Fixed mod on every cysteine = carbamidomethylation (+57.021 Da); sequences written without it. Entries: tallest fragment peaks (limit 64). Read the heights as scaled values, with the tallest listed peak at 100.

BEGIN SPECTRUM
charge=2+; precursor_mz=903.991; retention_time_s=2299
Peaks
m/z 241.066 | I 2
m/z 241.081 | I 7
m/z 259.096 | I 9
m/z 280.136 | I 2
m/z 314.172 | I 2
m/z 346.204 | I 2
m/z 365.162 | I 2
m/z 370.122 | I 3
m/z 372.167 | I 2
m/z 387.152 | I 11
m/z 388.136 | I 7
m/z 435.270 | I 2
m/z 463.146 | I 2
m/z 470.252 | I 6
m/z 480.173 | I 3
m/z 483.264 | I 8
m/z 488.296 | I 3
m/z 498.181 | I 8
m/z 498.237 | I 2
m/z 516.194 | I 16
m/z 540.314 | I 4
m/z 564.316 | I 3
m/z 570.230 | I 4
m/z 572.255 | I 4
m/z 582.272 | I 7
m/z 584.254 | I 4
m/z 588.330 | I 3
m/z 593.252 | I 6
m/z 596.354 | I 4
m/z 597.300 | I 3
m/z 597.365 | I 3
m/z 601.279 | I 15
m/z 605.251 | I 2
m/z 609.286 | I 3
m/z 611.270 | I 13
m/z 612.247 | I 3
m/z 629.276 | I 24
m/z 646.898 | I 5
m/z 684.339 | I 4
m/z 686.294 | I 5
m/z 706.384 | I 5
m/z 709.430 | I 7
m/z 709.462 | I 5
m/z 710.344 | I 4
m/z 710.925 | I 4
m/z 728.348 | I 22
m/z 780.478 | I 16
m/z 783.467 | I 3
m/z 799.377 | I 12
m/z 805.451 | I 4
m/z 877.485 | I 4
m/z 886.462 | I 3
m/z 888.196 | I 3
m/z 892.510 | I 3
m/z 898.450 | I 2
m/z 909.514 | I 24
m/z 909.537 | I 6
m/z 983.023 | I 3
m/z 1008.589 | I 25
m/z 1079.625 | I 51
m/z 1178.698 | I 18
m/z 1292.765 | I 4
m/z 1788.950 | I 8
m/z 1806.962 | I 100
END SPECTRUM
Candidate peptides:
1. EEEQLVAVEALIHAAGK - 0.99
Modifications: none | Elemental formula: C79H131N21O27 | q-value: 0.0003 | Protein: Protein unc-45 homolog A (Unc45a, Q99KD5) | Organism: Mus musculus | Order not fixed by the main ion series: A14-K17
Peak labels:
  346.20 y4+
  483.26 y5+
  596.35 y6+
  709.43 y7+
  780.48 y8+
  909.51 y9+
  1008.59 y10+
  1079.63 y11+
  540.31 y11++
  1178.70 y12+
  259.10 b2+
  388.14 b3+
  516.19 b4+
  629.28 b5+
  728.35 b6+
  799.38 b7+
  898.45 b8+
  241.08 b2-H2O+
  370.12 b3-H2O+
  498.18 b4-H2O+
  611.27 b5-H2O+
  612.25 b5-NH3+
  710.34 b6-H2O+
  601.28 a5+
  1806.96 parent+
  314.17 int(EAL)
  387.15 int(EEQ)
  435.27 int(ALIH)

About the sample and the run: Sample species: Mus musculus. Proteins interacting with YBX1 were immunoprecipitated from total lysate of mouse bone marrow myeloma cells using a YBX1 antibody and identified by mass spectrometry. Conditions of this sample: material: bone marrow myeloma cells; treatment: immunoprecipitation with anti-YBX1 antibody; extract: YBX1 immunoprecipitate, in-gel trypsin digest. The proteins underwent trypsin digestion. The instrument was Q Exactive HF, and the fragmentation method was CID.